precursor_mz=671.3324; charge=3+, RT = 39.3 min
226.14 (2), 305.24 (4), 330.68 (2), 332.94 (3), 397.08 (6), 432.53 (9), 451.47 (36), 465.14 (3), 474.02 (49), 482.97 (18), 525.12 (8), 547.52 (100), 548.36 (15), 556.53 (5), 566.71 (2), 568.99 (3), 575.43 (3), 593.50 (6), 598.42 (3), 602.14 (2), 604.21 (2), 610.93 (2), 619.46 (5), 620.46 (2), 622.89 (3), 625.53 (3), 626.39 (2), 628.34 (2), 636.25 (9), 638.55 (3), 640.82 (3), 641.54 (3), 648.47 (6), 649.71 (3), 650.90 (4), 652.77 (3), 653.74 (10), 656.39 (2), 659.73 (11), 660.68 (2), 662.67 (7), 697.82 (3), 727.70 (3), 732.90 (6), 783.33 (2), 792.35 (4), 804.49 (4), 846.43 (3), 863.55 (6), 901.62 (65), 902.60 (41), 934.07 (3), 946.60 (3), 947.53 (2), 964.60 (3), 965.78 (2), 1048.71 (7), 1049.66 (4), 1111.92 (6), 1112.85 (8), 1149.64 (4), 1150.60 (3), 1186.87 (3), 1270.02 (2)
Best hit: [TMTpro]-GSSGAQATFPQGPSMER - 90%
Modified residues: a TMTpro tag on the N-terminus; Elemental formula: C78[13C]7H135N23[15N]2O29S; Calculated monoisotopic mass: 2010.9754 Da; Precursor mass error: -0.0 ppm; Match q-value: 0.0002; Source protein: Kunitz-type protease inhibitor 1 (SPINT1, O43278); Location: 310-326; Residues the ladder does not order: G1-G4, A5-Q6, Q11-G12, P13-R17
Matched peaks:
226.14 2 ?
305.24 4 ?
330.68 2 ?
332.94 3 ?
397.08 6 ?
432.53 9 b7 2+
451.47 36 y8 2+
465.14 3 ?
474.02 49 b8-H2O 2+
482.97 18 b8 2+
525.12 8 y9 2+
547.52 100 b9-H2O 2+
548.36 15 ?
556.53 5 b9 2+
566.71 2 ?
568.99 3 ?
575.43 3 ?
593.50 6 b4
598.42 3 ?
602.14 2 ?
604.21 2 ?
610.93 2 y11 2+
619.46 5 y5
620.46 2 y5 isotope
622.89 3 ?
625.53 3 ?
626.39 2 ?
628.34 2 ?
636.25 9 ?
638.55 3 ?
640.82 3 ?
641.54 3 ?
648.47 6 ?
649.71 3 ?
650.90 4 ?
652.77 3 ?
653.74 10 ?
656.39 2 ?
659.73 11 ?
660.68 2 ?
662.67 7 ?
697.82 3 ?
727.70 3 ?
732.90 6 ?
783.33 2 ?
792.35 4 ?
804.49 4 y7
846.43 3 ?
863.55 6 b7
901.62 65 y8
902.60 41 y8 isotope
934.07 3 ?
946.60 3 b8-H2O
947.53 2 b8-H2O isotope
964.60 3 b8
965.78 2 b8 isotope
1048.71 7 y9
1049.66 4 y9 isotope
1111.92 6 ?
1112.85 8 ?
1149.64 4 y10
1150.60 3 y10 isotope
1186.87 3 ?
1270.02 2 ?

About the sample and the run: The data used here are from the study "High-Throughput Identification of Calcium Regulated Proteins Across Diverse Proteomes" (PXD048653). The sample under study is from Homo sapiens. Experimental condition: strain: HEK293T; material: cell lysate, soluble fraction after heating; treatment: thermal gradient 42-62 °C (PISA). Digest: trypsin. Precursors were fragmented using CID; instrument: Orbitrap Eclipse. Expect fragment mass errors of up to 0.5 m/z.